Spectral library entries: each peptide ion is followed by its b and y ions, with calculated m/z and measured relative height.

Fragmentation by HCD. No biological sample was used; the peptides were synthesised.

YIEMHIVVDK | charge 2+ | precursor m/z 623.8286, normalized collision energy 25
147.113   14 [y1]
262.140   20 [y2]
277.155   37 [b2]
355.713   3 [y6++]
361.208   12 [y3]
406.197   22 [b3]
421.234   4 [y7++]
460.277   13 [y4]
485.755   28 [y8++]
537.238   3 [b4]
542.297   27 [y9++]
550.776   1 [b9++]
573.361   11 [y5]
674.297   10 [b5]
710.420   24 [y6]
787.381   12 [b6]
841.460   30 [y7]
886.449   13 [b7]
970.503   100 [y8]
985.518   14 [b8]
1083.587   8 [y9]
1100.544   13 [b9]

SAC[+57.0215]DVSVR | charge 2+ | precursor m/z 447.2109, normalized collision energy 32
159.076   26 [b2]
175.119   18 [y1]
274.187   8 [y2]
319.107   5 [b3]
361.219   45 [y3]
368.176   18 [y6++]
434.134   2 [b4]
460.288   65 [y4]
575.315   85 [y5]
735.345   100 [y6]
806.383   6 [y7]

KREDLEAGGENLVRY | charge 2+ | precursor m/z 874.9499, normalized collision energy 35
182.081   7 [y1]
285.203   9 [b2]
338.182   7 [y2]
529.273   37 [b4]
543.265   4 [b10++]
600.286   19 [b11++]
642.357   5 [b5]
656.828   6 [b12++]
664.378   13 [y5]
771.400   14 [b6]
784.413   17 [b14++]
793.420   100 [y6]
810.902   10 [y14++]
907.463   10 [y8]
978.500   14 [y9]
1085.522   9 [b10]
1107.543   10 [y10]
1199.565   8 [b11]
1220.627   17 [y11]
1464.697   6 [y13]

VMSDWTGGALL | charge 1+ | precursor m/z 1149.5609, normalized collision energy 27
231.116   6 [b2]
245.186   5 [y2]
318.148   3 [b3]
430.266   3 [y5]
433.175   16 [b4]
531.314   28 [y6]
619.254   21 [b5]
717.393   13 [y7]
720.302   24 [b6]
777.324   13 [b7]
834.345   23 [b8]
905.382   100 [b9]
1018.466   47 [b10]

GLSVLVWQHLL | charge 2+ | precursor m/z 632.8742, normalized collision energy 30
171.113   44 [b2]
258.145   60 [b3]
357.213   34 [b4]
382.245   88 [y3]
470.297   16 [b5]
510.303   24 [y4]
696.383   79 [y5]
795.451   60 [y6]
908.535   100 [y7]
1007.604   15 [y8]
1094.636   30 [y9]